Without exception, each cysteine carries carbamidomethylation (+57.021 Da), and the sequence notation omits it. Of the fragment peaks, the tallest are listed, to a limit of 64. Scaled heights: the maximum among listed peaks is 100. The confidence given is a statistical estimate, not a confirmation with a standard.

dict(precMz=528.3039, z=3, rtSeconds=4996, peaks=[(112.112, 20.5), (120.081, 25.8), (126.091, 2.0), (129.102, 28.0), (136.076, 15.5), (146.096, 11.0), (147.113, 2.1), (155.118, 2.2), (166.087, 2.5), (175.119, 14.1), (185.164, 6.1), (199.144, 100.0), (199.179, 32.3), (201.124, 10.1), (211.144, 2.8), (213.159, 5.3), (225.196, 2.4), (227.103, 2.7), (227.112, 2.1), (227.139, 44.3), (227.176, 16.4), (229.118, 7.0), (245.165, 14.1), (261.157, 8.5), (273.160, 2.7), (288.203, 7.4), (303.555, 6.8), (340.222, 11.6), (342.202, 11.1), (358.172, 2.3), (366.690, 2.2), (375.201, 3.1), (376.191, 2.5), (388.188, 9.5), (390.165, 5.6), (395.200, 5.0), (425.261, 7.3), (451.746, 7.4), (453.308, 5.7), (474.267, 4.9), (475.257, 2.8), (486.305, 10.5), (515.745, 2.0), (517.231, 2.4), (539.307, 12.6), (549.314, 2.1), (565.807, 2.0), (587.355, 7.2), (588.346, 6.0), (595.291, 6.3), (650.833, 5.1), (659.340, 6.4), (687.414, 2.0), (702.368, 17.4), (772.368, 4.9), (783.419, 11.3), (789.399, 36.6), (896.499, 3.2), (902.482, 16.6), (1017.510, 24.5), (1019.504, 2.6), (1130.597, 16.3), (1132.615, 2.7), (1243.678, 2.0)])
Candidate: (+26)-SLILLDLSYNHLR, 0.85
Calculated mass: 1581.8879 Da; Precursor mass error: +1.3 ppm; Share of listed intensity explained: 63%; Bond coverage: 11 of 12; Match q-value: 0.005; Source protein: Fibromodulin (FMOD, Q06828); Residues: 224-236; Species: Homo sapiens; Observed mass: 1581.890 Da; Order not fixed by the main ion series: S1-L2
Fragment assignments: 136.076: imm Y | 175.119: y1 | 199.144: a2 | 199.179: internal-LI-CO | 201.124: internal-LS | 227.139: b2 | 227.176: internal-LI | 229.118: internal-LD | 288.203: y2 | 340.222: b3 | 342.202: internal-LLD | 395.200: y6^2 | 425.261: y3 | 451.746: y7^2 | 453.308: b4 | 539.307: y4 | 565.807: y9^2 | 702.368: y5 | 772.368: y6-NH3 | 789.399: y6 | 902.482: y7 | 1017.510: y8 | 1130.597: y9 | 1243.678: y10

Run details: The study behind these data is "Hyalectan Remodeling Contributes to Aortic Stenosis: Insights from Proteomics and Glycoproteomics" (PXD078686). In terms of species, the sample is from Homo sapiens. Human aortic valve leaflets from heart transplant donors (controls) and from patients with calcific aortic valve disease, the latter split into noncalcified and calcified regions, were profiled by extracellular matrix proteomics to study hyalectan remodelling. This dataset holds the guanidine hydrochloride (core matrisome) extracts. Sample conditions: material: aortic valve leaflet; extract: 4 M guanidine hydrochloride extract (core matrisome), deglycosylated. Proteolysis was carried out with trypsin. How were the spectra acquired? On Q Exactive HF, using HCD.